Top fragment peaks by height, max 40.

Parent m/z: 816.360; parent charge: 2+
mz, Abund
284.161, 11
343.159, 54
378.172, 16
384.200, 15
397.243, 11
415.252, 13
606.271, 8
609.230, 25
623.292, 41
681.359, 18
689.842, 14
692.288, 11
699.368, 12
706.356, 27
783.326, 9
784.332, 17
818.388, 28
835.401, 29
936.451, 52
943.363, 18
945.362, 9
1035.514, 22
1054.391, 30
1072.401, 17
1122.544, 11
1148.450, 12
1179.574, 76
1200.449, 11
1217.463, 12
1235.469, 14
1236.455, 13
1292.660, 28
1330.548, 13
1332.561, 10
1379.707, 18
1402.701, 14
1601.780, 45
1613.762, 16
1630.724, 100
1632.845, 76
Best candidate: TTVLYE[Dehydrated]C[Carbamidomethyl]C[Carbamidomethyl]PGYMR, probability 60%; else T[Dehydrated]TVLYEC[Carbamidomethyl]C[Carbamidomethyl]PGYMR, probability 5%; else TT[Dehydrated]VLYEC[Carbamidomethyl]C[Carbamidomethyl]PGYMR, probability 5%
Measured neutral mass: 1630.705 Da
Ions assigned under the best match: 284.161 is b3-H2O+, 397.243 is b4-H2O+, 415.252 is b4+, 606.271 is y5-NH3+, 609.230 is y9++, 623.292 is y5+, 783.326 is y6+, 943.363 is y7+, 1054.391 is y8+, 1200.449 is y9-NH3+, 1217.463 is y9+, 1330.548 is y10+

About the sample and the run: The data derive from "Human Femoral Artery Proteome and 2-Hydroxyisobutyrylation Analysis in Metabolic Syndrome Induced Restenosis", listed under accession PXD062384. The sample was obtained from Homo sapiens. Digested with trypsin. Tandem mass spectra were obtained on timsTOF Pro. Peaks come from MaxQuant's processed lists, in which most multiply charged fragments are given as 1+.